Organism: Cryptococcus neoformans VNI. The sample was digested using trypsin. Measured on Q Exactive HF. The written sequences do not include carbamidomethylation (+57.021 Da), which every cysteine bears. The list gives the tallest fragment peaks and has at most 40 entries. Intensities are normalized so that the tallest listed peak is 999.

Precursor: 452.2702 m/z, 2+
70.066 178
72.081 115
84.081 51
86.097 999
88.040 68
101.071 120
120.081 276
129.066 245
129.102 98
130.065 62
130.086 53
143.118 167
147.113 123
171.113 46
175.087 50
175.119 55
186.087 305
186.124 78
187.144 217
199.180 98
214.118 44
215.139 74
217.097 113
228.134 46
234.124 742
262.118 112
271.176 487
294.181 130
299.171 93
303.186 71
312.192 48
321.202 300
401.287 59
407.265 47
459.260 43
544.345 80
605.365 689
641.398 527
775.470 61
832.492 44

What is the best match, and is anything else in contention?
AGGLPTLFK
Confidence in the match: almost certain
Runners-up: none

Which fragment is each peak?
[(86.097, "immonium L/I"), (605.365, "y5"), (271.176, "a4"), (186.087, "b3"), (120.081, "immonium F"), (129.066, "b2"), (187.144, "internal TL-CO"), (70.066, "immonium P"), (143.118, "internal GL-CO"), (294.181, "y2"), (147.113, "y1"), (101.071, "a2"), (129.102, "y1-H2O"), (299.171, "b4"), (215.139, "internal TL"), (303.186, "y5++"), (775.470, "y7"), (130.086, "y1-NH3"), (84.081, "immonium K-NH3"), (312.192, "internal LPT"), (407.265, "y3"), (228.134, "internal GGL"), (171.113, "internal GL"), (832.492, "y8"), (459.260, "internal PTLF")]

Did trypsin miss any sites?
None were missed.

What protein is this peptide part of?
Metallo-beta-lactamase domain-containing protein (CNAG_04789, J9VSL9), residues 210 to 218.

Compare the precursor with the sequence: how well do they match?
By calculation the m/z is 452.2686, which means an error of +3.6 ppm.